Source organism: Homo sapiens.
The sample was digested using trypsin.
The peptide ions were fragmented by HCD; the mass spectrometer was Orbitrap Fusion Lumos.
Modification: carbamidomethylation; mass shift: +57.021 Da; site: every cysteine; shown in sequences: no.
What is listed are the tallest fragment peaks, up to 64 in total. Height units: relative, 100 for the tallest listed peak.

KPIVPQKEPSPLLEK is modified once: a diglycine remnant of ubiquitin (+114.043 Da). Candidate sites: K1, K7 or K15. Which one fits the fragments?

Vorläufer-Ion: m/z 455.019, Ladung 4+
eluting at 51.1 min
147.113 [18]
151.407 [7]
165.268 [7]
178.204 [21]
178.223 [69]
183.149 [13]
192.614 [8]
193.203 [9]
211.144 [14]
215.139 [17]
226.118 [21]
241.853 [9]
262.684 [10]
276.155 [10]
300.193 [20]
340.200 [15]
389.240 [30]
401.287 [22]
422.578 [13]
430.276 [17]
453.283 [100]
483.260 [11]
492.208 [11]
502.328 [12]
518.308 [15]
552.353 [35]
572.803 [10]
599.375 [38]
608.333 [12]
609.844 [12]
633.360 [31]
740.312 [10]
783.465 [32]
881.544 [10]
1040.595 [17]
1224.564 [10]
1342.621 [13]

Position of the modification: K1. Written out: K(gg)PIVPQKEPSPLLEK. Compatible with b4 at 552.353, y11(2+) at 633.360 and y9 at 1040.595: K1. Not compatible: K7. The fragment evidence, b3 at 453.283, b4 at 552.353 and y5 at 599.375, agrees with K1 but not with K15.

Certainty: very strong
Assignments: y1 147.11, int(PI-CO) 183.15, int(PI) 211.14, int(PQ) 226.12, y2 276.16, y5(2+) 300.19, b2 340.20, y3 389.24, y11(3+) 422.58, b3 453.28, int(PQKE) 483.26, y4 502.33, b4 552.35, y5 599.38, b10(2+) 609.84, y11(2+) 633.36, y7 783.47, y9 1040.60